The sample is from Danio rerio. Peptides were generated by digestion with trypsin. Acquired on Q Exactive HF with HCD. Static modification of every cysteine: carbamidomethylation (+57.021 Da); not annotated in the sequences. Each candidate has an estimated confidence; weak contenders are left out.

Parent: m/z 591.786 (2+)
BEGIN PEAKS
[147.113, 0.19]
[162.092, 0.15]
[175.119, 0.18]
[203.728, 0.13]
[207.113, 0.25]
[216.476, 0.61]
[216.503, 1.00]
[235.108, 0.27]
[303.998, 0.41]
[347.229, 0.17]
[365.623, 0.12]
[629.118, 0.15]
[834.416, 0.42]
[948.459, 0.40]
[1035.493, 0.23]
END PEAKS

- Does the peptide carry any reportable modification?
  Negative.

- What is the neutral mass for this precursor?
  The calculation (m/z − 1.00728) × 2 returns 1181.557 Da.

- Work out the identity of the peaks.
  147.11 [y1] | 347.23 [y3] | 834.42 [y8] | 948.46 [y9] | 1035.49 [y10] | 235.11 [b2] | 207.11 [a2]

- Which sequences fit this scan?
  FSNGDSEVTVK
Match probability: 0.99

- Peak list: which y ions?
  y1, y3, y8, y9 and y10.

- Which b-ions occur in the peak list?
  b2.

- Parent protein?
  Sodium/potassium/calcium exchanger 3 (slc24a3, A0A8N7T746), residues 376 to 386.

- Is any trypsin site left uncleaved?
  Missed cleavages: none.